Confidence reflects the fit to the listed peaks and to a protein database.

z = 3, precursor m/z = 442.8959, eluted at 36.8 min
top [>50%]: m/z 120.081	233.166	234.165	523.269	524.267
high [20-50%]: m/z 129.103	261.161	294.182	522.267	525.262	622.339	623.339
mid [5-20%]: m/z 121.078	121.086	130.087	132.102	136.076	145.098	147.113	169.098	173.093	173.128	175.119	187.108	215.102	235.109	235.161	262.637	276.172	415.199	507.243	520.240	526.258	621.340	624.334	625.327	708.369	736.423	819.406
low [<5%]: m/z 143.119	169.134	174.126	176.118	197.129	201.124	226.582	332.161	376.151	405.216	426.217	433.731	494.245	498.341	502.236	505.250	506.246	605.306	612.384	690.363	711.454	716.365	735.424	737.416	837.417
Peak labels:
m/z 175.119: y1 +R
m/z 708.369: y5
m/z 837.417: y6 +E
m/z 526.258: y8²⁺ +DV
m/z 276.172: b2 +KF
m/z 690.363: y5-H2O
m/z 819.406: y6-H2O
m/z 120.081: immonium F
m/z 121.086: immonium F isotope
Peptide matches:
1) KFDVEEFKER: 0.90
Modified residues: none
Formula: C60H91N15O19
Error: +3.2 ppm
Matched intensity: 18%
Backbone bonds with an ion: 4 of 9
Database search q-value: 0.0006
Neutral mass: 1325.666 Da
Residues the ladder does not order: K1-F2, D3-V4, E6-E9

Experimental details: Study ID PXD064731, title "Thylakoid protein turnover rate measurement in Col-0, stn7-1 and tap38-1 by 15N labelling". Organism(s): Arabidopsis thaliana. Sample conditions: strain: Col-0; genotype: wild type; treatment: 15N metabolic labelling. For digestion, trypsin was used. Fragmentation: HCD; instrument: Orbitrap Exploris 240.